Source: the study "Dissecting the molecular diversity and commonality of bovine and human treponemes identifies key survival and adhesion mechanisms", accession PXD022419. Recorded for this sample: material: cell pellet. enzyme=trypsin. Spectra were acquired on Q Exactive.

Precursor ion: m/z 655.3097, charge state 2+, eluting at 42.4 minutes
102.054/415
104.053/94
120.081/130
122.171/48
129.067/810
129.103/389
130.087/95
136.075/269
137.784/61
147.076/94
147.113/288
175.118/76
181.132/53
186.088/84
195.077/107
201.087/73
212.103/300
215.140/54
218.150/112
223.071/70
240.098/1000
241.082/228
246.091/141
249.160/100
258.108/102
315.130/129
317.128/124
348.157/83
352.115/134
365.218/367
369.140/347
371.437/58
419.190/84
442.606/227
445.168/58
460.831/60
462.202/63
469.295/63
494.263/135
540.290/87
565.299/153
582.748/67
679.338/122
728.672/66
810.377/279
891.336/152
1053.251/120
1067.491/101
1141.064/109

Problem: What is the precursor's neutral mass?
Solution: Neutral mass = 2 × (m/z − 1.00728) = 1308.605 Da.

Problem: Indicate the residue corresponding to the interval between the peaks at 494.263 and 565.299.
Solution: The spacing of 71.036 matches alanine (A), whose residue mass is 71.037.

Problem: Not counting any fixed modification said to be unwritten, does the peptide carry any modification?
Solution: No, none to report.

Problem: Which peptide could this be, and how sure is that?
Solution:
#1 EQEIMNAEFAK (99%)

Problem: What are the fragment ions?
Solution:
ion	m/z
b2-H2O	240.098
a1	102.054
y1-H2O	129.103
y3	365.218
b3-H2O	369.140
y1	147.113
y7	810.377
b2-NH3	241.082
y5	565.299
internal MN	246.091
y4	494.263
imm F	120.081
internal NAE	315.130
internal MNA	317.128
y6	679.338
y2	218.150
b2	258.108
y1-NH3	130.087
imm M	104.053
internal AEFA	419.190
internal NA	186.088
internal AEF	348.157
internal AE	201.087
internal NAEF	462.202

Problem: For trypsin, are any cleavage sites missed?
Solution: None.

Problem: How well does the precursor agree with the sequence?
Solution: The mass error is +2.2 ppm, as the calculated m/z is 655.3083.

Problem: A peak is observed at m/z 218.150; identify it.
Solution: For m/z 218.150, the assignment is y2: the last 2 residues (AK), charge 1+.